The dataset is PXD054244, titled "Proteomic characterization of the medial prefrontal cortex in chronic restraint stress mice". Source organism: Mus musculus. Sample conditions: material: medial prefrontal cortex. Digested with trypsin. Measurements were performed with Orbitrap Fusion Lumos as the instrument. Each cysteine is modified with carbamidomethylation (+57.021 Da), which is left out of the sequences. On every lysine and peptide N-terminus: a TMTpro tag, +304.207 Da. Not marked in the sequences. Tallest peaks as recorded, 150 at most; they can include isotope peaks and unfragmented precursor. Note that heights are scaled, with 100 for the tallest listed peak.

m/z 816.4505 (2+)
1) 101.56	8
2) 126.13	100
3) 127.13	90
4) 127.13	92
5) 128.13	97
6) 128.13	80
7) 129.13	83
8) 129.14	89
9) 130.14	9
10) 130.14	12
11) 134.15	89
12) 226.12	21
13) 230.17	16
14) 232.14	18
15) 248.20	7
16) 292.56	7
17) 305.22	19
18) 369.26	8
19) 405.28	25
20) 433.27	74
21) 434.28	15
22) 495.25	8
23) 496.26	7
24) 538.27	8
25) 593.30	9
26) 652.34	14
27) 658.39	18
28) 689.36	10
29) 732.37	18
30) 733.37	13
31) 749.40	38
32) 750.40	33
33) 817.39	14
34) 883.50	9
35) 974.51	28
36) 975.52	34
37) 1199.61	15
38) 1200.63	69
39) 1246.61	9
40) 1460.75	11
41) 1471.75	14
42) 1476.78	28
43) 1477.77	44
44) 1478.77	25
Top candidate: QPQPQPPPPEGR
Reliability: 90%
Elemental formula: C66[13C]7H115N19[15N]2O21
Monoisotopic mass: 1630.8752 Da
Mass error: +6.9 ppm
Cleavages seen: 5 of 11
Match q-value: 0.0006
Species: Mus musculus
Measured neutral mass: 1630.886 Da
Ions assigned:
232.14 y2+ +GR
652.34 y6+
749.40 y7+ +P
974.51 y9+ +PQ
1199.61 y11+ +PQ
433.27 b1+ +Q
658.39 b3+ +PQ
883.50 b5+ +PQ
538.27 y5-NH3+
732.37 y7-NH3+
405.28 a1+
226.12 internal PQ
305.22 whole tag
126.13 reporter
127.13 reporter
127.13 reporter
128.13 reporter
128.13 reporter
129.13 reporter
129.14 reporter
130.14 reporter
130.14 reporter
134.15 reporter
434.28 b1+ isotope
733.37 y7-NH3+ isotope
750.40 y7+ isotope
975.52 y9+ isotope